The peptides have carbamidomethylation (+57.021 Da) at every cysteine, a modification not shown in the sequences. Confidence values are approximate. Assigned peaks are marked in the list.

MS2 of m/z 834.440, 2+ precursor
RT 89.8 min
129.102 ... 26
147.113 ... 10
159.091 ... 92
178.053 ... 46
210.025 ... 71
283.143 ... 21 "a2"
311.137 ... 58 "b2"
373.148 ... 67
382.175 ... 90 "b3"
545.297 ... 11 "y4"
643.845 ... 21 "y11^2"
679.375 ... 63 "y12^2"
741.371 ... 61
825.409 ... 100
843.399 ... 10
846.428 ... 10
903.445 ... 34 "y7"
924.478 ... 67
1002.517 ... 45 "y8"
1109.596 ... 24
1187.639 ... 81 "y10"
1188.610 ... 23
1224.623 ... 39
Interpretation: YFAVGKVDKDQIER
Chance of being right: 90%
Mods: none
Formula: C75H118N20O23
Monoisotopic mass: 1666.8679 Da
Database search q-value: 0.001
Protein: Methionine synthase (metH, Q88KB5)
Protein positions: 1198-1211
Measured neutral mass: 1666.865 Da

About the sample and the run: The sample comes from Pseudomonas putida KT2440. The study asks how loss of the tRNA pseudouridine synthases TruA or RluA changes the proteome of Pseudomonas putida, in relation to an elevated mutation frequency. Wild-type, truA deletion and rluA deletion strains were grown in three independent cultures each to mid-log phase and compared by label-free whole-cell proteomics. Proteins were subjected to digestion with trypsin. The peptides were measured on LTQ Orbitrap XL.